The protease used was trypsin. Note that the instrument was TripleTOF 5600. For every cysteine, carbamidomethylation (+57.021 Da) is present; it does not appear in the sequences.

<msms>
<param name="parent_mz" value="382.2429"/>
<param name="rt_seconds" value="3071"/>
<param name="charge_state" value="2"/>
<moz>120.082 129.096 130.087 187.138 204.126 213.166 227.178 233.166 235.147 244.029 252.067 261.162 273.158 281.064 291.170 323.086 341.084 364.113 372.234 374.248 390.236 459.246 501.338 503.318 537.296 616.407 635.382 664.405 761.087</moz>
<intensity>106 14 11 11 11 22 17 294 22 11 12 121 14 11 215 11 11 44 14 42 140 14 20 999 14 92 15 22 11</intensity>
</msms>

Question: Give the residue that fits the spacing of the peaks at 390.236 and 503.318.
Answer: The distance between the peaks is 113.082, which fits the residue mass of leucine or isoleucine (L/I), 113.084.

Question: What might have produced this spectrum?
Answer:
* FIIVSGK: 95%

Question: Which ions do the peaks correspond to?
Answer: 120.082 is F immonium; 130.087 is y1-NH3; 227.178 is int II; 233.166 is a2; 261.162 is b2; 273.158 is y3-H2O; 291.170 is y3; 374.248 is b3; 390.236 is y4; 503.318 is y5; 616.407 is y6

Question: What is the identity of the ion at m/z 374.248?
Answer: The m/z 374.248 peak is b3, meaning the first 3 residues (FII), charge 1+.

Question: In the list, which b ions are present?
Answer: b2 and b3.

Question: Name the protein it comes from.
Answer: CCHC-type domain-containing protein (C24_LOCUS16492, A0A5S9XNB9), residues 206 to 212 (other genes whose proteins hold it: 4).